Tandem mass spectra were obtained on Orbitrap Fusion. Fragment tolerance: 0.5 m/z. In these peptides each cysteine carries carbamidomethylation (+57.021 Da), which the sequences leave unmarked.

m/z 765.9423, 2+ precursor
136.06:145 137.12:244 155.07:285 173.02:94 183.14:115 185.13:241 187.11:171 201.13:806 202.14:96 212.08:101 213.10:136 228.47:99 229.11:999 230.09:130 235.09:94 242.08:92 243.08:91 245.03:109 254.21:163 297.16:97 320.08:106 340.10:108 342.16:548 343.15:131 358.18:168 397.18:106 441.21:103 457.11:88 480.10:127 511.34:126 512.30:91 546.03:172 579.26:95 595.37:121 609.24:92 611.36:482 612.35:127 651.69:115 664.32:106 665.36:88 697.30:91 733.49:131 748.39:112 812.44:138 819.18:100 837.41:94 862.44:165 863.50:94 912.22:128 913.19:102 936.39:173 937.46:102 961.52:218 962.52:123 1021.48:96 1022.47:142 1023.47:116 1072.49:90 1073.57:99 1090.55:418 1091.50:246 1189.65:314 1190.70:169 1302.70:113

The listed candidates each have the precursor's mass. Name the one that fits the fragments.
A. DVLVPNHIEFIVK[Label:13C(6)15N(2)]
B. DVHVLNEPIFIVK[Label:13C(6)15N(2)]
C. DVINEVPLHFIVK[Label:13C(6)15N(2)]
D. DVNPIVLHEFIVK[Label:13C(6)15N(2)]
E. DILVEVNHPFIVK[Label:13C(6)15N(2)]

E

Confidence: 99%
Marked peaks: y1-H2O at 137.12 | y1 at 155.07 | a2 at 201.13 | b2 at 229.11 | y2 at 254.21 | b3 at 342.16 | b4 at 441.21 | y9^2 at 546.03 | y10^2 at 595.37 | y5 at 611.36 | y5 M+1 at 612.35 | y6 at 748.39 | y7 at 862.44 | y7 M+1 at 863.50 | y8 at 961.52 | y8 M+1 at 962.52 | y9-NH3 at 1073.57 | y9 at 1090.55 | y9 M+1 at 1091.50 | y10 at 1189.65 | y10 M+1 at 1190.70 | y11 at 1302.70